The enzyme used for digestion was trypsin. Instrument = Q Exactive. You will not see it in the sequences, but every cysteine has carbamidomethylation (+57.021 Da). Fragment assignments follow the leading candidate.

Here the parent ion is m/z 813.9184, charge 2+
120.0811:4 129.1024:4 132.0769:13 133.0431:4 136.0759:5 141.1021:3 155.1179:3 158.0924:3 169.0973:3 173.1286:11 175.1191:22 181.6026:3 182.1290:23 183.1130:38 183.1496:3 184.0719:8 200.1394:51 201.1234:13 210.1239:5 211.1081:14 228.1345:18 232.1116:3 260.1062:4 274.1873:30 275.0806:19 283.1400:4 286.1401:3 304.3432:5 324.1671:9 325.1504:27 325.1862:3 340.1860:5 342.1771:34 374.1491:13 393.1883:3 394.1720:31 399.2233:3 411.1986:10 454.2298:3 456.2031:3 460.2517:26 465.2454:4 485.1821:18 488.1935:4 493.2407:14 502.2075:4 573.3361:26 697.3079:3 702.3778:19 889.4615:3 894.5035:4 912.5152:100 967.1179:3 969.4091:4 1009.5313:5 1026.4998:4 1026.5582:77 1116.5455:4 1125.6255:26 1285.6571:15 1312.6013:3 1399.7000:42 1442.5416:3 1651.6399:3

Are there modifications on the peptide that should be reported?
None to report.

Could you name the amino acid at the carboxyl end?
R = arginine.

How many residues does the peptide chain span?
The peptide is 14 residues long.

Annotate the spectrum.
imm. C(cam): 133.0431
y1-NH3: 158.0924
y1: 175.1191
a2: 200.1394
b2-H2O: 210.1239
b2-NH3: 211.1081
b2: 228.1345
int. CV-CO: 232.1116
int. CV: 260.1062
y2: 274.1873
int. NC: 275.0806
int. GEV: 286.1401
b3-H2O: 324.1671
b3-NH3: 325.1504
int. NPI: 325.1862
int. PIE: 340.1860
b3: 342.1771
int. VNC: 374.1491
int. IGEV: 399.2233
int. NPIE: 454.2298
y4: 460.2517
b4-NH3: 485.1821
int. NCVN: 488.1935
b4: 502.2075
y5: 573.3361
b6-H2O: 697.3079
y6: 702.3778
y8-H2O: 894.5035
y8: 912.5152
y9-NH3: 1009.5313
y9: 1026.5582
y10: 1125.6255
y11: 1285.6571
y12: 1399.7000

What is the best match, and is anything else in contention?
QVNCVNPIEIGEVR
Probability correct: 0.99

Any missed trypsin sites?
No.

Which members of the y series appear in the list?
y1, y2, y4, y5, y6, y8, y9, y10, y11 and y12.

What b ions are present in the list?
b2, b3 and b4.

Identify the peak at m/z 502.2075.
The ion b4 accounts for m/z 502.2075: the first 4 residues (QVNC), charge 1+.